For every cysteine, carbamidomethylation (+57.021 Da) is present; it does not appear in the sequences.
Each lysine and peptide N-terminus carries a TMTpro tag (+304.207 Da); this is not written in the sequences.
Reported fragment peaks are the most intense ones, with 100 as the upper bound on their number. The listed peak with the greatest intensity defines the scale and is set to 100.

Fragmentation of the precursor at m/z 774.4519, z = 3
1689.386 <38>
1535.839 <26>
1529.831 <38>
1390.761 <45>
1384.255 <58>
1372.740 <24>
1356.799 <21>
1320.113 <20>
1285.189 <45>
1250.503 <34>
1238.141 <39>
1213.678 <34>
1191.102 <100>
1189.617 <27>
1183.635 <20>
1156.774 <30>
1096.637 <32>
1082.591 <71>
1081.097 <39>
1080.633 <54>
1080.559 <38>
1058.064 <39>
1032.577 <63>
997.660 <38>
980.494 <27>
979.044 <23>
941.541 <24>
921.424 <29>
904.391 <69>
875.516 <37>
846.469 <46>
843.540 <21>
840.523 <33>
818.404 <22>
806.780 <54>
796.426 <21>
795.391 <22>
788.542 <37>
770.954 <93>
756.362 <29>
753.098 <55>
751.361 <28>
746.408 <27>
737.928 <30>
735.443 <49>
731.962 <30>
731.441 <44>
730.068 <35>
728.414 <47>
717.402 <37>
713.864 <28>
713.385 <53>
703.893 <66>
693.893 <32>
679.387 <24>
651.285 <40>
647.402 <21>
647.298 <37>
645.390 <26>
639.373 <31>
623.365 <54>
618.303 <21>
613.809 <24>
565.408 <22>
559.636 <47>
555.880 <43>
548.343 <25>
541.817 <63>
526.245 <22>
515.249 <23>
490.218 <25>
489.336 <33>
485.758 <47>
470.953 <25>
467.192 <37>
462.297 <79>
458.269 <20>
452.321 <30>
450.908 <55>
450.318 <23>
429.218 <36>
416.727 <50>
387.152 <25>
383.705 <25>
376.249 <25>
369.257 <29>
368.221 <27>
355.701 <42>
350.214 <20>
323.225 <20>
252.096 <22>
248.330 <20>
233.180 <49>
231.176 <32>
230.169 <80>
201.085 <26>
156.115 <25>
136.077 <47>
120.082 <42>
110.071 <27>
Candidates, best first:
  AINQYADMLNKK (90%)
PTMs: only the fixed ones; Molecular formula: C85[13C]21H176N20[15N]6O28S; Calculated mass: 2320.3395 Da; Precursor mass error: -2.4 ppm; Share of listed intensity explained: 8%; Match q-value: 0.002; Stretches of unproven order: N3-Q4, Y5-A6, N10-K12
Fragment annotation: 136.077 immonium Y; 376.249 b1; 489.336 b2; 555.880 y4^2; 731.441 b4; 997.660 y3; 1080.559 b7; 1356.799 y6

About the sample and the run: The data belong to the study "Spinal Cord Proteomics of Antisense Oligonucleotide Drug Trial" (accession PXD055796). The sample originates from Homo sapiens. Conditions of this sample: run type: fraction series; material: spinal cord tissue; extract: high-pH reversed-phase peptide fraction; fraction: 25. Peptides were produced with trypsin as the protease. For these measurements the instrument was Orbitrap Astral and fragmentation was done by HCD.